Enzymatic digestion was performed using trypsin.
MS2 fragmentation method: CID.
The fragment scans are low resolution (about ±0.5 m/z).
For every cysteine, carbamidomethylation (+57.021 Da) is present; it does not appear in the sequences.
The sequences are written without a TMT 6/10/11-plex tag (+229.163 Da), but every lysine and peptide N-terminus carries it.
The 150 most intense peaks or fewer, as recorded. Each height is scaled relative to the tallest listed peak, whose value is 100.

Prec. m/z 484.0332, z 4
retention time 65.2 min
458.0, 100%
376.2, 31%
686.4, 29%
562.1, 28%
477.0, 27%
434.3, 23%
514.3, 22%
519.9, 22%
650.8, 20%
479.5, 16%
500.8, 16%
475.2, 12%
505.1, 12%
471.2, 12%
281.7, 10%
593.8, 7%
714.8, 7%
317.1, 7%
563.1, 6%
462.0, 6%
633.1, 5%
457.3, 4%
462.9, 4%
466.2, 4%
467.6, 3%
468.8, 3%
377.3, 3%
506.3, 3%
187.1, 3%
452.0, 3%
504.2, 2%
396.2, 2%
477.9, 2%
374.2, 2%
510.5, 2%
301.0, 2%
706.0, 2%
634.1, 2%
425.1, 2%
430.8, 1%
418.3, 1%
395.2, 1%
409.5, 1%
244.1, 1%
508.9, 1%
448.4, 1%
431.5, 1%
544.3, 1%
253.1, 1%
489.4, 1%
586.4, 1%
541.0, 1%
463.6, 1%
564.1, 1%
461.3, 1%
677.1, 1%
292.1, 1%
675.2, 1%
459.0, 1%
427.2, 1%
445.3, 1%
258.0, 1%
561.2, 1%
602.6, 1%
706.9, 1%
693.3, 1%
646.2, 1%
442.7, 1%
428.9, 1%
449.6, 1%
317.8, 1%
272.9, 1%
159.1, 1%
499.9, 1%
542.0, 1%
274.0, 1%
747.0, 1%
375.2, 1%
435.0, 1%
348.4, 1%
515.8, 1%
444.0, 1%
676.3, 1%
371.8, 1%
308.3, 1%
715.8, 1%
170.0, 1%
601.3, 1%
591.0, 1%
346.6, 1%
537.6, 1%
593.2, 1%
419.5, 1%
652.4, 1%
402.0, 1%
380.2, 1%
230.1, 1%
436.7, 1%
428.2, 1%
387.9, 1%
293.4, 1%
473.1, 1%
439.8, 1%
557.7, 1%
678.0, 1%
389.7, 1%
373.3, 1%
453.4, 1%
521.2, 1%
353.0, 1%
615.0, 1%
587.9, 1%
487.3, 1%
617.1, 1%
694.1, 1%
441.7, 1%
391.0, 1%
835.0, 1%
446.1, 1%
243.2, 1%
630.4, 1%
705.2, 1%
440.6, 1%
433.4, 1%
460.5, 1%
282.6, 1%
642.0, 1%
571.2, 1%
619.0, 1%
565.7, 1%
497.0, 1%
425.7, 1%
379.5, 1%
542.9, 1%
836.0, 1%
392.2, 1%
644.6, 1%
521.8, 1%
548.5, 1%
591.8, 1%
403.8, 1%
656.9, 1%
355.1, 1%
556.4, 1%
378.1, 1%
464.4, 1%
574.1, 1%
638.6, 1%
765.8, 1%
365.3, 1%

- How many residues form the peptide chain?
  It has 11 residues.

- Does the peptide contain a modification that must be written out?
  No, nothing to report.

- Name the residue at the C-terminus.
  Lysine, symbol K.

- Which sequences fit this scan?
  KGDLQWNAGEK, probability 0.99

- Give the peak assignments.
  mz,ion
281.7,y3^2
317.1,y4^2
374.2,y5^2
376.2,y1
377.3,y1 13C
458.0,y6-H2O^2 or b8^3
479.5,p-H2O^4
500.8,b5^2
505.1,y2
506.3,y2 13C
562.1,y3
563.1,y3 13C
593.8,b6^2
633.1,y4
634.1,y4 13C
650.8,b7^2
686.4,b8^2
714.8,b9^2

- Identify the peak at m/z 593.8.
  The ion b6^2 gives the peak at m/z 593.8; it corresponds to the first 6 residues (KGDLQW), charge 2+.